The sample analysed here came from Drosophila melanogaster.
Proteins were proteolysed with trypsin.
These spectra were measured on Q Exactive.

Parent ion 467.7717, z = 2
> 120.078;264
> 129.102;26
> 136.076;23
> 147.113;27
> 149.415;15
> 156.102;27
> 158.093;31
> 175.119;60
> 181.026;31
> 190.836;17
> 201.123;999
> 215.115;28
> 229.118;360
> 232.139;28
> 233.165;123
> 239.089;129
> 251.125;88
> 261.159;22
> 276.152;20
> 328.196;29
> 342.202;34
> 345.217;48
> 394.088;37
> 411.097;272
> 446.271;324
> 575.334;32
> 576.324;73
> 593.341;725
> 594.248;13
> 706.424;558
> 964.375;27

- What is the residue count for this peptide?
  8 residues.

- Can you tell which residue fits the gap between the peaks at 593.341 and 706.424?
  The peaks are 113.083 apart, matching leucine or isoleucine (L/I) with residue mass 113.084.

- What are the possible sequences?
  DIIFTLGR
Conf.: 98%

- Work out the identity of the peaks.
  y1 175.12; y2 232.14; y4 446.27; y5 593.34; y6 706.42; b2 229.12; b3 342.20; y1-NH3 158.09; y2-NH3 215.12; y3-NH3 328.20; y5-H2O 575.33; a2 201.12; int IF-CO 233.17; int IF 261.16; imm F 120.08